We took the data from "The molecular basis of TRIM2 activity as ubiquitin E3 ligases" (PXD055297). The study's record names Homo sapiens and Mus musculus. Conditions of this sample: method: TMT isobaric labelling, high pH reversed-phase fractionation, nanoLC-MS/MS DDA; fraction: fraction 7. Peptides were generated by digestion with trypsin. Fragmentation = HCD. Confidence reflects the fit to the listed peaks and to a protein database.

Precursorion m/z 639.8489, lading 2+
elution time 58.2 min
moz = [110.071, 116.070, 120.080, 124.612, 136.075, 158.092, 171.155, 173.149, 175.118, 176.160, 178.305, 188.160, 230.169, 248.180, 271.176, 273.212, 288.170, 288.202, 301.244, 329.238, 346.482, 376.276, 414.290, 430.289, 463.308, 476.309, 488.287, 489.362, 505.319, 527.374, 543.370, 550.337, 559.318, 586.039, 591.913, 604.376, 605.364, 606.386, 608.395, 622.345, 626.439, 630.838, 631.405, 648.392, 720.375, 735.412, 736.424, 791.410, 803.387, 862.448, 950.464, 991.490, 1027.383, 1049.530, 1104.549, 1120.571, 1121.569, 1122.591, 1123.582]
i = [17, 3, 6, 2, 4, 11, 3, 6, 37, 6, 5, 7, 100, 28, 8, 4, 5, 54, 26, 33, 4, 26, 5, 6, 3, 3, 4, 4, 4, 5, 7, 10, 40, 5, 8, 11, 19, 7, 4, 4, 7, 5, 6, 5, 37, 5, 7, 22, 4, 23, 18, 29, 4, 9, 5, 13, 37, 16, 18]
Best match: [TMT6plex]-VFEDAAEIR
Confidence: almost certain
Chemical formula: C54[13C]4H92N13[15N]O18; Theoretical neutral mass: 1277.6819 Da; Explained intensity: 57%; Cleavages seen: 7 of 8; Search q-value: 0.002; Organism: Homo sapiens; Observed mass: 1277.683 Da; Specificity: one end was not made by the enzyme; Residues whose order the peaks leave open: E3-D4
Labelled peaks: 120.08 [immonium F]; 158.09 [y1-NH3]; 175.12 [y1]; 230.17 [tag ion]; 271.18 [y2-NH3]; 288.20 [y2]; 301.24 [a1]; 329.24 [b1]; 476.31 [b2]; 488.29 [y4]; 559.32 [y5]; 630.84 [p-H2O²⁺]; 720.38 [b4]; 791.41 [b5]; 803.39 [y7]; 862.45 [b6]; 950.46 [y8]; 991.49 [b7]